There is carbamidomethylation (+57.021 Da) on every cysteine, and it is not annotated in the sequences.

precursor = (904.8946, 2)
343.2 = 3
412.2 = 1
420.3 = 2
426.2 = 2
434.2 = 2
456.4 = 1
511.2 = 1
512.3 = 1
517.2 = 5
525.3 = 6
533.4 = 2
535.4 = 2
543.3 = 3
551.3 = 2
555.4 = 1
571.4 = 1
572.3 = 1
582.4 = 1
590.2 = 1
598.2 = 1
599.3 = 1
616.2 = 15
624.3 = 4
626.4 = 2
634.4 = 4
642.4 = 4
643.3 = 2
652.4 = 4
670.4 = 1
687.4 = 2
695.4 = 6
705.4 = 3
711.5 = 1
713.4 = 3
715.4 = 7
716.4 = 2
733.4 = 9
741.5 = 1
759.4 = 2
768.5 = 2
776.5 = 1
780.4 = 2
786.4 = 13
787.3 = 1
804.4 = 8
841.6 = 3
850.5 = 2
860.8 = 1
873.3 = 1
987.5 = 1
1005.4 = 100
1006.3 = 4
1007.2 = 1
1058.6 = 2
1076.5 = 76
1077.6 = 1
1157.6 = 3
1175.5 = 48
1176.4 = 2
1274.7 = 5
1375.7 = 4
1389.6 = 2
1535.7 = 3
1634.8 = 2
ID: CICTVVAPQQTM(ox)CS(-h2o)R
Conf.: medium
Not ruled out: CICTVVAPQQT(-h2o)M(ox)CSR (very low)
The peaks do not settle the modification site.
Fragment assignments (top candidate):
m/z 434.2: b3
m/z 517.2: b4-18
m/z 535.4: b4
m/z 551.3: y4
m/z 616.2: b5-18
m/z 634.4: b5
m/z 652.4: y5
m/z 705.4: a6
m/z 715.4: b6-18
m/z 716.4: b6-18 iso1
m/z 733.4: b6
m/z 768.5: y13(2+)
m/z 786.4: b7-18
m/z 787.3: b7-18 iso1
m/z 804.4: b7
m/z 1005.4: y8
m/z 1006.3: y8 iso1
m/z 1058.6: y9-18
m/z 1076.5: y9
m/z 1077.6: y9 iso1
m/z 1175.5: y10
m/z 1176.4: y10 iso1
m/z 1274.7: y11
m/z 1375.7: y12
m/z 1535.7: y13

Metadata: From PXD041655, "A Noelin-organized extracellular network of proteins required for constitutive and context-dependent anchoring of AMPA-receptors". The study's record names Mus musculus and Rattus norvegicus. Conditions of this sample: method: Orbitrap Elite, nanoLC-MS/MS, CID top-10, positive; genotype: wild type; treatment: affinity purification with anti-His-tag antibody. Digestion was done with trypsin. Ions fragmented via CID. Fragments were measured at unit resolution, so match them within 0.5 m/z.